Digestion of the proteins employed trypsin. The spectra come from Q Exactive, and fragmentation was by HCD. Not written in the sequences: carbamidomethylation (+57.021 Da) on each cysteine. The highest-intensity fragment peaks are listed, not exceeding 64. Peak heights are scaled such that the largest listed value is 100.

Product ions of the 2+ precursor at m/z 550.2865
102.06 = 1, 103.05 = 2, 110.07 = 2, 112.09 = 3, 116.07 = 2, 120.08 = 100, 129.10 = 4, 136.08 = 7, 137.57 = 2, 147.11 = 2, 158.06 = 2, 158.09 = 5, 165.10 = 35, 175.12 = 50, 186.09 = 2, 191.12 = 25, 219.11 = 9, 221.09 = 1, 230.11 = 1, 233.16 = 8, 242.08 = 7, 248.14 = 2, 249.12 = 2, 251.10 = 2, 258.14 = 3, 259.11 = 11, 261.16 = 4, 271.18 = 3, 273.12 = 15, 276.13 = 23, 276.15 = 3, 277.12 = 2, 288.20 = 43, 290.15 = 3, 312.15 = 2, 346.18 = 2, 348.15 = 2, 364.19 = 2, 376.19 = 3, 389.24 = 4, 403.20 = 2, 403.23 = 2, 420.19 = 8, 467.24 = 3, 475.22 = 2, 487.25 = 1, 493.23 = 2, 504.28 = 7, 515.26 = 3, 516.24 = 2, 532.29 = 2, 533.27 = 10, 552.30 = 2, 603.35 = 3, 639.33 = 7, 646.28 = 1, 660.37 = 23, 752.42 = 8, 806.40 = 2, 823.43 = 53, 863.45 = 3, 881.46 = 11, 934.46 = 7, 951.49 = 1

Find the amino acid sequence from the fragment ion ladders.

Charge 2+ and m/z 550.2865 put the neutral mass of the precursor at 1098.558 Da.

y ladder as read from the C-terminus, with water plus a proton (19.018) as the base:
y1 147.11: +128.09 = K
y2 276.15: +129.04 = E
y3 389.24: +113.09 = L/I
y4 552.30: +163.06 = Y
y5 639.33: +87.03 = S
y6 752.42: +113.09 = L/I
y7 881.46: +129.04 = E
MH+ - last y ion: 218.11 = a gap, perhaps A + F

From the N-terminus, the b series, with one proton (1.007) as its origin:
b2 219.11: +218.10 = a gap, perhaps A + F
b3 348.15: +129.04 = E

That gives {218.10}ELSYLEK; these steps do not settle the rest. Mass does not tell L from I, so L stands for either.

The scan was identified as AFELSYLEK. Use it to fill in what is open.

218.10 = AF (calculated 218.106)
Its calculated mass is 1098.560 Da, and the precursor gives 1098.558.

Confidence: 99%
Peak labels: y1 at 147.11, y2 at 276.15, y3 at 389.24, y4 at 552.30, y5 at 639.33, y6 at 752.42, y7 at 881.46, b2 at 219.11, b3 at 348.15, y1-H2O at 129.10, y2-H2O at 258.14, y7-H2O at 863.45, b7-H2O at 806.40, a2 at 191.12, int(LSY-H2O) at 346.18, int(LSY) at 364.19, int(ELSY) at 493.23, immonium E at 102.06, immonium F at 120.08, immonium Y at 136.08